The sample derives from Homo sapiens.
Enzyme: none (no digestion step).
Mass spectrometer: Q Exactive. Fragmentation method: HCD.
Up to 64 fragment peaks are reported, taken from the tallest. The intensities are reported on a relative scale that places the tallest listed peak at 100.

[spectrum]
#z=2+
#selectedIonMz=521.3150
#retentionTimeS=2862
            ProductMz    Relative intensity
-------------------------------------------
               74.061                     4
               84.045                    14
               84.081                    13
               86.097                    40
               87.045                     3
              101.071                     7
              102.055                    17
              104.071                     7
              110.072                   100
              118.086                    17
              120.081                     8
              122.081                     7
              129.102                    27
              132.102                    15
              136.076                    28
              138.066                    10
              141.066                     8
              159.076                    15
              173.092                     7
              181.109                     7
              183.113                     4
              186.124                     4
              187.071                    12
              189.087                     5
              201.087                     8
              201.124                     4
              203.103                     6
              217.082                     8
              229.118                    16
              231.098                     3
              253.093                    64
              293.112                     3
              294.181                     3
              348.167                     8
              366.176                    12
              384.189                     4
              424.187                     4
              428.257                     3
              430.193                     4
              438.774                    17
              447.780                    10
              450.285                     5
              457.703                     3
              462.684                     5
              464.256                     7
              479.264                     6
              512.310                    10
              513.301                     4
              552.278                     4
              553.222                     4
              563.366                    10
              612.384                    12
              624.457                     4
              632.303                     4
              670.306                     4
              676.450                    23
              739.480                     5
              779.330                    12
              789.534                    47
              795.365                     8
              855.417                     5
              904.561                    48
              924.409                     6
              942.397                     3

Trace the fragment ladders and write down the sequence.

Precursor: m/z 521.3150; charge: 2+; neutral mass: 1040.615 Da.

y series, C-terminal end first, starting from the mass of water plus a proton (19.018):
y2 294.181: +275.163 = a gap that may be F + K (this step gives no order)
y3 450.285: +156.104 = R
y4 563.366: +113.081 = L/I
y5 676.450: +113.084 = L/I
y6 789.534: +113.084 = L/I
y7 904.561: +115.027 = D
Step from the last y ion to MH+: 137.06 = H

b ladder from the N-terminus, baseline proton = 1.007:
b2 253.093: +252.086 = a gap that may be D + H (this step gives no order)
b3 366.176: +113.083 = L/I
b4 479.264: +113.088 = L/I

Putting the steps together: HDLLLR[gap 275.163]. This is not a full sequence. L is written for L/I.

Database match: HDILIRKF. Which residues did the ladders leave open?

275.163 Da is KF, whose residues add up to 275.163.
Whole peptide: calculated 1040.613 Da, measured 1040.615.

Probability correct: 0.99
Ions assigned:
84.081  K-NH3 immonium
86.097  L/I immonium
110.072  H immonium
120.081  F immonium
201.124  int. DI-CO
229.118  int. DI
253.093  b(2)
294.181  y(2)
348.167  b(3)-H2O
366.176  b(3)
438.774  b(7)²⁺
450.285  y(3)
479.264  b(4)
512.310  prec-H2O²⁺
563.366  y(4)
676.450  y(5)
789.534  y(6)
904.561  y(7)